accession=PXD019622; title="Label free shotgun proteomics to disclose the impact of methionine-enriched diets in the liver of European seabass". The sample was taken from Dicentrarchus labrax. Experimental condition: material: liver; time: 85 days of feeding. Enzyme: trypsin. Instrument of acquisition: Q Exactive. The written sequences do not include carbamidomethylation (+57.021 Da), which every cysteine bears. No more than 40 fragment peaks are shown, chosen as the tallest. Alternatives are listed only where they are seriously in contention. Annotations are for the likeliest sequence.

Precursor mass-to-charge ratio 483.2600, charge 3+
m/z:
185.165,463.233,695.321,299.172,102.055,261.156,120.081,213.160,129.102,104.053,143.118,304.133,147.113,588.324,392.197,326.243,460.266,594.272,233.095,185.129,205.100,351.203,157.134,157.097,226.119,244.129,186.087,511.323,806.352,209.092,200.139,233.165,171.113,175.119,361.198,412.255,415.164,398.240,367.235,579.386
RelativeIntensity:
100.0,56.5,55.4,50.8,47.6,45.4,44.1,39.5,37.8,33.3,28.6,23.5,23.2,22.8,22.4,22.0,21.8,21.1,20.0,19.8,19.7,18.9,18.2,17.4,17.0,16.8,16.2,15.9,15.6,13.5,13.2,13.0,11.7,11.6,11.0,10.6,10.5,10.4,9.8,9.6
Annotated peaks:
- y1, 147.113
- y2, 261.156
- y3, 392.197
- y4, 463.233
- y5, 594.272
- y6, 695.321
- b2, 213.160
- b3, 326.243
- b5, 511.323
- y1-H2O, 129.102
- y2-NH3, 244.129
- y7-H2O, 806.352
- a2, 185.165
- internal LA-CO, 157.134
- internal LA, 185.129
- internal AN, 186.087
- internal TM-CO, 205.100
- internal TM, 233.095
- internal LAN, 299.172
- internal TMA, 304.133
- internal ILAN, 412.255
- imm(E), 102.055
- imm(M), 104.053
Best match: VILANLETMAMNK [0.99]
Calculated monoisotopic mass: 1446.7575 Da | Mass error: +0.5 ppm | Explained intensity: 72% | Bonds covered: 9 of 12 | Source protein: Beta-hexosaminidase (hexb, A0A8P4KP05) | Location: 217-229 | Taxon: Dicentrarchus labrax | Observed mass: 1446.758 Da | Stretches of unproven order: V1-I2, A4-N5, L6-E7